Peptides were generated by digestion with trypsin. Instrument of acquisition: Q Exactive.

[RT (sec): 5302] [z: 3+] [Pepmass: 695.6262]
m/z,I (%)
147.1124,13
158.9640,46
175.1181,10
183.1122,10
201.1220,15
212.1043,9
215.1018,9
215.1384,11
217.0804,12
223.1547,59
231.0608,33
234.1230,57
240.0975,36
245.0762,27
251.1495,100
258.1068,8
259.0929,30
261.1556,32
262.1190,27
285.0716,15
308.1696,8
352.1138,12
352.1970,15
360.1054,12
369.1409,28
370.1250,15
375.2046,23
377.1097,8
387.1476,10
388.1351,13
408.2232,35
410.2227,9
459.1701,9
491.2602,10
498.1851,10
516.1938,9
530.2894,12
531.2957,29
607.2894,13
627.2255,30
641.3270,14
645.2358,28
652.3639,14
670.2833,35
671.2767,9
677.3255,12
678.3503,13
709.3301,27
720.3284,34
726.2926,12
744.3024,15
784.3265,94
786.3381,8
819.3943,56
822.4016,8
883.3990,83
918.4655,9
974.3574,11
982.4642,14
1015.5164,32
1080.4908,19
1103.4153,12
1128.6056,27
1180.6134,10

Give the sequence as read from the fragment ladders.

The precursor sits at m/z 695.6262 with charge 3+, so the neutral mass is 2083.857 Da.

y series, C-terminal residue first, counted from water plus a proton (19.018):
y1 147.1124: +128.0946 = K
y(n) 261.1556: +114.0432 = maybe N, or G + G
y(n) 408.2232: +147.0676 = F
y(n) 670.2833: +262.0601 = tentatively D + M(+15.99), order unknown
y(n) 784.3265: +114.0432 = N
y(n) 883.3990: +99.0725 = V
y(n) 982.4642: +99.0652 = V
From the last y ion to the intact peptide (MH+): 1102.40 = a stretch of undetermined residues

For the b series, read from the N-terminus and start from a proton (1.007):
b2 258.1068: +257.0995 = tentatively A + W, or E + Q, order unknown
b3 387.1476: +129.0408 = E
b4 516.1938: +129.0462 = E
b5 645.2358: +129.0420 = E
b6 744.3024: +99.0666 = V
b8 974.3574: +230.0550 = maybe D + D

Across the two ladders, b 974.3574 to the complement of y 982.4642: 129.05 = E

Reading, N- to C-terminus: <gap 257.0995>EEEV<gap 230.0550>EVVN<gap 262.0601>F<gap 114.0432>K (unresolved stretches are given as masses).

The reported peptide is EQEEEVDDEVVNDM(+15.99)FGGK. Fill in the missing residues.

257.0995 Da is EQ, whose residues add up to 257.101.
230.0550 Da is DD, whose residues add up to 230.054.
262.0601 Da is DM(+15.99), whose residues add up to 262.062.
114.0432 Da is GG, whose residues add up to 114.043.
Whole peptide: calculated 2083.853 Da, measured 2083.857.

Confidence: almost certain, 99%
Annotation: y1 = 147.11; b2-18 = 240.10; b2 = 258.11; y3 = 261.16; int(FGG) = 262.12; int(DDE) = 360.11; b3-18 = 369.14; b3-17 = 370.13; int(NDM(+15.99)) = 377.11; b3 = 387.15; int(EEE) = 388.14; y4 = 408.22; int(EVDD) = 459.17; y5-64 = 491.26; b4-18 = 498.19; b4 = 516.19; b5-18 = 627.23; b5 = 645.24; y6 = 670.28; y12(2+) = 671.28; y7-64 = 720.33; b6-18 = 726.29; b6 = 744.30; y7 = 784.33; y8-64 = 819.39; y8 = 883.40; y9-64 = 918.47; b8 = 974.36; y9 = 982.46